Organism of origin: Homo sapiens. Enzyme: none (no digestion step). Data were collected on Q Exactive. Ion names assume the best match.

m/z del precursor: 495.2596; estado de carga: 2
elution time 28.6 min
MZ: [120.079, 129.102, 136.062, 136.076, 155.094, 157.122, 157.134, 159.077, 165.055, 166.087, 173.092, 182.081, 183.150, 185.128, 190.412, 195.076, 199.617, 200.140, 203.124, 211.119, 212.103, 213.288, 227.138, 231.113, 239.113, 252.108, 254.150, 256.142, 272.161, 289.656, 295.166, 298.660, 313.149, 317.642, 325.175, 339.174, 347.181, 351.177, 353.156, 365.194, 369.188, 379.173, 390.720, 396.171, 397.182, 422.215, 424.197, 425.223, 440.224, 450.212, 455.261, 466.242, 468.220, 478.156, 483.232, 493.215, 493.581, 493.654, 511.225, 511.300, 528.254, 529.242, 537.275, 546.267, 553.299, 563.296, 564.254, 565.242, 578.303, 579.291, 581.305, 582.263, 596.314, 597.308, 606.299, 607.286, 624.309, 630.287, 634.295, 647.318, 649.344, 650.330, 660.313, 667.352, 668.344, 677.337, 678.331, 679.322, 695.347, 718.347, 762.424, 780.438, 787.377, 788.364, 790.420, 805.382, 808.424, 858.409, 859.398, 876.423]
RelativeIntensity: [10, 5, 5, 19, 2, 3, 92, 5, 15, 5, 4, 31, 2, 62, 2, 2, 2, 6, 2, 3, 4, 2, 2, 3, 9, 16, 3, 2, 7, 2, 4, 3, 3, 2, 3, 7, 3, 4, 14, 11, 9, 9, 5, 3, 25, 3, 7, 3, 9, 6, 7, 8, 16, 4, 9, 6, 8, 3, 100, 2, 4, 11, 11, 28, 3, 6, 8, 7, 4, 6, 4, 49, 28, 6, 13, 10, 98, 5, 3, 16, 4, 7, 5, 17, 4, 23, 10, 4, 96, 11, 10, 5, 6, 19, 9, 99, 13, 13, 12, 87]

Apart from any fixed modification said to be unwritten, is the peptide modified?
Modifications to report: none.

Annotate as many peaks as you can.
136.08 -> imm Y, 157.13 -> a2, 159.08 -> AS internal, 173.09 -> AT internal, 182.08 -> y1, 185.13 -> b2, 211.12 -> TH-CO internal, 239.11 -> TH internal, 252.11 -> HN internal, 254.15 -> b3-H2O, 272.16 -> b3, 295.17 -> y2, 339.17 -> b7-H2O 2+, 353.16 -> THN internal, 365.19 -> HNI internal, 397.18 -> SATH internal, 424.20 -> ATHN internal, 466.24 -> THNI internal, 528.25 -> y4-H2O, 529.24 -> y4-NH3, 546.27 -> y4, 563.30 -> b6-H2O, 581.31 -> b6, 630.29 -> y5-NH3, 647.32 -> y5, 667.35 -> a7, 677.34 -> b7-H2O, 678.33 -> b7-NH3, 695.35 -> b7, 718.35 -> y6, 780.44 -> a8, 787.38 -> y7-H2O, 788.36 -> y7-NH3, 790.42 -> b8-H2O, 805.38 -> y7, 808.42 -> b8, 858.41 -> y8-H2O, 859.40 -> y8-NH3, 876.42 -> y8

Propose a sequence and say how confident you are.
IASATHNIY [99%]